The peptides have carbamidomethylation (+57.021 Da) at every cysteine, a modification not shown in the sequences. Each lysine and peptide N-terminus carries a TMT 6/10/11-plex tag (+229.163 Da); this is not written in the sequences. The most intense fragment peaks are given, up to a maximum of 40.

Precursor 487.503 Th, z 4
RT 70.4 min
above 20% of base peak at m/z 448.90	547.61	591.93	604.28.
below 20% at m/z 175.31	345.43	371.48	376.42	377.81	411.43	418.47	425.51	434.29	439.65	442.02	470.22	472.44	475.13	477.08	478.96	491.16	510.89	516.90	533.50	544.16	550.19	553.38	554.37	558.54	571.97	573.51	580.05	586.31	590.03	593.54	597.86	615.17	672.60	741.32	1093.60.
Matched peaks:
* 175.31 = y1 +R
* 418.47 = y3 +QD
* 533.50 = y4 +D
* 741.32 = y6 +HA
* 371.48 = y6++
* 550.19 = y9++ +MLI
* 425.51 = b5++
* 491.16 = b6++ +M
* 1093.60 = b7 +L
* 547.61 = b7++
* 672.60 = b9++ +IH
* 448.90 = b9+++
* 510.89 = b11+++ +AD
* 591.93 = b13+++ +QD
* 472.44 = a2
* 604.28 = b8++ or y5
Top hit: RNAFMMLIHADQDR
Reliability: 99%
Modified residues: only the fixed ones
Molecular formula: C80[13C]4H136N25[15N]O23S2
Monoisotopic mass: 1945.9818 Da
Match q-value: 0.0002
Protein match: Coatomer subunit beta (COPB1, P53618)
Order taken from the database: R1-M5, Q12-D13

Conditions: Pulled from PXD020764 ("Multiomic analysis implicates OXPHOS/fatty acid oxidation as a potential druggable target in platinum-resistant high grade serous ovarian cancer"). The biological material was derived from Homo sapiens. Paired high grade serous ovarian cancer cell lines taken from three patients before and after acquiring platinum resistance were treated with carboplatin (8 and 24 hours) or vehicle, in biological triplicate, and profiled by multiomics to find pathways linked to resistance. These runs are the acetylome of the cell lines, multiplexed as six TMT-10plex groups, each with a pooled bridge channel. Experimental condition: material: cells; health: high grade serous ovarian cancer; extract: acetyl-lysine peptide enrichment (acetylome); multiplexed conditions: cell line pairs (platinum-sensitive and resistant), carboplatin 8 h, 24 h or vehicle, plus bridge channel. Digestion of the proteins employed trypsin. The instrument in this experiment was Orbitrap Fusion; ions were fragmented by CID. Fragment m/z values are accurate only to about 0.5.